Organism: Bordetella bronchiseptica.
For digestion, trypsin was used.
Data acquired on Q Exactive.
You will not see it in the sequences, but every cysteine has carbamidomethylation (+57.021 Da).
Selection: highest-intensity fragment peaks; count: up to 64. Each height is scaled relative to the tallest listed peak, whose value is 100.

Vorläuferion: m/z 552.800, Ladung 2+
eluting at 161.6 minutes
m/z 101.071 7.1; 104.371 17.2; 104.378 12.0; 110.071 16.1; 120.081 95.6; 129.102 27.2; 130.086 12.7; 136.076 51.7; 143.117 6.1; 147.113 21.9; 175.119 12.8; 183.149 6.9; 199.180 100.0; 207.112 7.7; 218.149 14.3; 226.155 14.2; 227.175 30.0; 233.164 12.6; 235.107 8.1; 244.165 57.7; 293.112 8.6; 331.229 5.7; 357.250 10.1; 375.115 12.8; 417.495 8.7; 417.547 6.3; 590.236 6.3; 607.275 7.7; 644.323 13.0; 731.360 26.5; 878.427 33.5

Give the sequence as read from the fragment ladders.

Precursor m/z 552.800 at 2+ works out to 1103.585 Da neutral mass.

y series read C-terminus first; origin at water plus a proton (19.018):
y1 147.113: +128.095 = K
y2 244.165: +97.052 = P
y3 357.250: +113.085 = L/I
y? 644.323: +287.073 = a gap, not read here
y? 731.360: +87.037 = S
y? 878.427: +147.067 = F
Last y ion to whole peptide (MH+): 226.17 = a gap consistent with L/I + L/I

Reading, N- to C-terminus: [gap 226.17]FS[gap 287.073]LPK (unresolved stretches are given as masses). Mass does not tell L from I, so L stands for either.

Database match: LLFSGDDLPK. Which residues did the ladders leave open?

- LL: calculated 226.168, observed 226.17
- GDD: calculated 287.075, observed 287.073
Calculated mass 1103.586 Da; observed 1103.585 Da.

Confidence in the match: almost certain
Ion assignments:
ion	m/z
a_2	199.180
imm(F)	120.081
y_2	244.165
y_8	878.427
b_2	227.175
y_1-18	129.102
y_7	731.360
y_1	147.113
y_2-18	226.155
y_6	644.323
int. SGDD	375.115
y_1-17	130.086
y_3	357.250
int. FS	235.107
int. FS-28	207.112